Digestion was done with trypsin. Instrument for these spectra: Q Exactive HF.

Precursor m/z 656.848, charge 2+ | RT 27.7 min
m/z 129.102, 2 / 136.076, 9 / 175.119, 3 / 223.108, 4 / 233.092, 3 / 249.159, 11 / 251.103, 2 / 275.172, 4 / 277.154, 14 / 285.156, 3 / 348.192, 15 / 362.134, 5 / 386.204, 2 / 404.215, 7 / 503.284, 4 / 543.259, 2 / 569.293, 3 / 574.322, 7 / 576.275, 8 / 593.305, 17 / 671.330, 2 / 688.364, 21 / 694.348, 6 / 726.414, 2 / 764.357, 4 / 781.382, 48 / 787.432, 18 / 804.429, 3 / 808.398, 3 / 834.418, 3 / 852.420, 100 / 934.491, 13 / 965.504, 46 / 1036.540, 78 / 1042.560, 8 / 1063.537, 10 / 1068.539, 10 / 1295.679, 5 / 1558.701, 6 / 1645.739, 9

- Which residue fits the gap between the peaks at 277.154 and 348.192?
  For a gap of 71.038, the match is alanine (A), with residue mass 71.037.

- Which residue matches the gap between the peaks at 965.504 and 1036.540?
  For a gap of 71.036, the match is alanine (A), with residue mass 71.037.

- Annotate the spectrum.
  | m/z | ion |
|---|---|
| 136.076 | Imm-Y |
| 175.119 | y1 |
| 249.159 | a2 |
| 277.154 | b2 |
| 348.192 | b3 |
| 576.275 | y5-NH3 |
| 593.305 | y5 |
| 694.348 | y6 |
| 764.357 | y7-NH3 |
| 781.382 | y7 |
| 852.420 | y8 |
| 965.504 | y9 |
| 1036.540 | y10 |

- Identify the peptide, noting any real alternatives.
  #1 LYAIASTPYASR	99%

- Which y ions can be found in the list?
  y1, y5, y6, y7, y8, y9 and y10.